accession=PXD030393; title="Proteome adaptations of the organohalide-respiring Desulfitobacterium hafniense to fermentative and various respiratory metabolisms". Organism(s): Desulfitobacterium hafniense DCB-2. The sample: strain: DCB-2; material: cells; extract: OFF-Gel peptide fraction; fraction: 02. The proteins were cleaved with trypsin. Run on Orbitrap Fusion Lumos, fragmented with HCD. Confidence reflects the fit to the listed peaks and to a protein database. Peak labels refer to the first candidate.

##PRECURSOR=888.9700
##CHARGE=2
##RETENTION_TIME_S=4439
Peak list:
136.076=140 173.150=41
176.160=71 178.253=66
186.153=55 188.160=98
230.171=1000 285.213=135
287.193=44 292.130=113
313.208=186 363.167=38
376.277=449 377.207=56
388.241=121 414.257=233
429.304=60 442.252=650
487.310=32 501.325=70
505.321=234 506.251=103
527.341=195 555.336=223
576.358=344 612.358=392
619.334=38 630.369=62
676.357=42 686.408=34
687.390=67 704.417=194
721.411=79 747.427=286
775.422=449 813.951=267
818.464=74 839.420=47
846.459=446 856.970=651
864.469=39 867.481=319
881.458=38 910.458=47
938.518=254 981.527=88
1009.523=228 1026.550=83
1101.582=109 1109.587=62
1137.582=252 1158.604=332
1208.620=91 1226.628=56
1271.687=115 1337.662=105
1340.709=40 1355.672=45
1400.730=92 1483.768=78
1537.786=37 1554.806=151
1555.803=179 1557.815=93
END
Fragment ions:
376.277: y1+
505.321: y2+
576.358: y3+
704.417: y4+
867.481: y5+
938.518: y6+
1101.582: y7+
1158.604: y8+
1271.687: y9+
1400.730: y10+
377.207: b1+
506.251: b2+
619.334: b3+
676.357: b4+
839.420: b5+
910.458: b6+
487.310: y2-H2O+
686.408: y4-H2O+
687.390: y4-NH3+
442.252: b2-CH4SO+
555.336: b3-CH4SO+
612.358: b4-CH4SO+
775.422: b5-CH4SO+
846.459: b6-CH4SO+
1009.523: b7-CH4SO+
1137.582: b8-CH4SO+
1208.620: b9-CH4SO+
1337.662: b10-CH4SO+
856.970: p-CH4SO++
292.130: int(GYA)
363.167: int(AYQ)
136.076: imm Y
230.171: tag ion
Assignment: (tmt)-M(ox)EIGYAYQAEK(tmt) (0.99)
Modified residues: a TMT 6/10/11-plex tag on the N-terminus, oxidation on M1 and a TMT 6/10/11-plex tag on K11
Elemental formula: C74[13C]8H127N15[15N]2O24S
Precursor mass error: +4.8 ppm
Bonds covered: 10 of 10
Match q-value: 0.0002
From protein: Cell shape-determining protein MreB (mreB, B8FVF4)
Residues: 210-220
Species: Desulfitobacterium hafniense
Neutral mass: 1775.925 Da
Residues whose order the peaks leave open: none